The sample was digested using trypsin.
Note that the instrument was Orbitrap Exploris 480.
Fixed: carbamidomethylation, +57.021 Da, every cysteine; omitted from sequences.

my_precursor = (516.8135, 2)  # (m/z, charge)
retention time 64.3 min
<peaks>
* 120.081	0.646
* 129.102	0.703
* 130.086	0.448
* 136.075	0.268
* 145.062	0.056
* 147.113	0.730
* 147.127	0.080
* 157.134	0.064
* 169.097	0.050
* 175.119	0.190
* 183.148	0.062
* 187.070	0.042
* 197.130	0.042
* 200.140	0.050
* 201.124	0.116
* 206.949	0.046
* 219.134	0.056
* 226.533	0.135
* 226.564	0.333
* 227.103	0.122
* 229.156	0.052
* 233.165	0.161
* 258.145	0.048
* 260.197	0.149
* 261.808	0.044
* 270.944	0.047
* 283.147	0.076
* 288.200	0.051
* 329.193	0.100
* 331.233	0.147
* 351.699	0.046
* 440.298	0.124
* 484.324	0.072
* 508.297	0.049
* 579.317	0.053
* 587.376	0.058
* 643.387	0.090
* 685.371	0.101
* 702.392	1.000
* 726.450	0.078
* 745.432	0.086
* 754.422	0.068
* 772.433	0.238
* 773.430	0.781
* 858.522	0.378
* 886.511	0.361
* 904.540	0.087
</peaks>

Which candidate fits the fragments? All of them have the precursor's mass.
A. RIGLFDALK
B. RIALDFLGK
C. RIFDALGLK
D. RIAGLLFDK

Answer: A
Tally of matched b and y ions: 8 for A, 3 for B, 4 for C and 2 for D.

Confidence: secure, 98%
Fragment assignments: 147.11 [y1]; 260.20 [y2]; 331.23 [y3]; 440.30 [b4]; 702.39 [b6]; 351.70 [b6(2+)]; 773.43 [b7]; 886.51 [b8]; 129.10 [y1-H2O]; 130.09 [y1-NH3]; 685.37 [b6-NH3]; 745.43 [a7]; 858.52 [a8]; 508.30 [precursor-NH3(2+)]; 187.07 [internal DA]; 120.08 [imm(F)]